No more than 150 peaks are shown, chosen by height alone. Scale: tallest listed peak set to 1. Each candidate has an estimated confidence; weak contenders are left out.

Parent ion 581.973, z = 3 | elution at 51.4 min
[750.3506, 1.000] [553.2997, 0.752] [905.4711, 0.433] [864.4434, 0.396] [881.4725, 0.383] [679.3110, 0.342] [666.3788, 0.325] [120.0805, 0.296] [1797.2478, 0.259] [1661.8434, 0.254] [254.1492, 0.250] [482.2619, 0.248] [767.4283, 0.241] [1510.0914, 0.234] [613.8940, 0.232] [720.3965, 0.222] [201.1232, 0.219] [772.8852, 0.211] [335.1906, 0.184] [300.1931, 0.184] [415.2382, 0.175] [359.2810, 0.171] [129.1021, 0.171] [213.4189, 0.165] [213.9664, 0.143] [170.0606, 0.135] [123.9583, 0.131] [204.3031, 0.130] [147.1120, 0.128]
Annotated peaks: y1 at 147.11, y3 at 335.19, y4 at 482.26, y5 at 553.30, y6 at 666.38, y7 at 767.43, y8 at 881.47, b6 at 679.31, b7 at 750.35, y1-H2O at 129.10, y8-NH3 at 864.44, imm(F) at 120.08
Plausible peptides: {"GQHVEQALNTLAFSTK": "near certain, 99%"}
Calculated mass: 1742.8951 Da | Matched intensity: 56% | Protein match: Large ribosomal subunit protein uL22 (rplV, A0A2K8UDM2) | Observed mass: 1742.897 Da

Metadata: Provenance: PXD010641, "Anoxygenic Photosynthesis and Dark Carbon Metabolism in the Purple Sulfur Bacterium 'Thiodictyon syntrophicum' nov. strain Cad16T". Sample origin: Candidatus Thiodictyon syntrophicum str. Cad16. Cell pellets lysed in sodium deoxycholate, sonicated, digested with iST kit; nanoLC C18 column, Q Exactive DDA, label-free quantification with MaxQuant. Conditions of this sample: strain: Cad16T; genome: GCA_002813775.1; material: cells from in situ dialysis bag culture; medium: autotrophic Pfennig's medium II; setting: Lake Cadagno chemocline, in situ. Digestion enzyme: trypsin. Fragmentation by HCD; spectra measured on Q Exactive.